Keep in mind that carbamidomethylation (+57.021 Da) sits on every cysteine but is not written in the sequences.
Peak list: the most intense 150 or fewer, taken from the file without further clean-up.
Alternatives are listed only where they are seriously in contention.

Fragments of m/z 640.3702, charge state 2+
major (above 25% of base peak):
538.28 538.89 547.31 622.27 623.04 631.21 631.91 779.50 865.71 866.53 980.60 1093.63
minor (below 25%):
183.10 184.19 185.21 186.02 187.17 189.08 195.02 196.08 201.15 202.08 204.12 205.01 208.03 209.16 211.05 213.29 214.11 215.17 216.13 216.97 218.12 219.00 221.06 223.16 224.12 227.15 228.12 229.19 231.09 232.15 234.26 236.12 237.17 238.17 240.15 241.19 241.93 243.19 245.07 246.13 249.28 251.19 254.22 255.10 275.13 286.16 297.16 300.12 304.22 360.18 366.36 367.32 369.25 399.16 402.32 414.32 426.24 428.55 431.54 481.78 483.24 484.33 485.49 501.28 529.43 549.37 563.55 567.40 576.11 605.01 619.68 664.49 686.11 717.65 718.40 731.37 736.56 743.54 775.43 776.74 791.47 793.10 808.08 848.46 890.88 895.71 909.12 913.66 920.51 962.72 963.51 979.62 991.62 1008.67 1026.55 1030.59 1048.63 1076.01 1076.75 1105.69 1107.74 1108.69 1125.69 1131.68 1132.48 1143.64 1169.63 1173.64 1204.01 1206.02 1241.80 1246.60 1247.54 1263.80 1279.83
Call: SVINSDTPVIVK[+8.0142], probability 99%
Mods: a heavy SILAC label on K12; Matched intensity: 40%; Backbone bonds with an ion: 9 of 11; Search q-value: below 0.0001; Source protein: Uncharacterized protein (NWMN_0774, A0A0H3K7P7); Residues: 12-23
Peak assignments:
  254.22 y2
  367.32 y3
  563.55 y5
  664.49 y6
  779.50 y7
  866.53 y8
  980.60 y9
  1093.63 y10
  547.31 y10++
  187.17 b2
  300.12 b3
  414.32 b4
  501.28 b5
  1026.55 b10
  1125.69 b11
  848.46 y8-H2O
  483.24 b5-H2O
  484.33 b5-NH3
  1008.67 b10-H2O
  1107.74 b11-H2O
  1108.69 b11-NH3
  631.21 p-H2O++
  485.49 b5-NH3 M+1

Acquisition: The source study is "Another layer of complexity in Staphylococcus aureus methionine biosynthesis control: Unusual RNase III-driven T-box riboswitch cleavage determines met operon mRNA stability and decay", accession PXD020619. Sample origin: Staphylococcus aureus subsp. aureus str. Newman. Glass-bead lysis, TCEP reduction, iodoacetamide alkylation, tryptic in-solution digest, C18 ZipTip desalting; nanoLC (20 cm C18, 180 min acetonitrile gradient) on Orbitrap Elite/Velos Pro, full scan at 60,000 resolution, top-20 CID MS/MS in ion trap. The proteins had been digested by trypsin. MS2 resolution: low (0.5 m/z tolerance).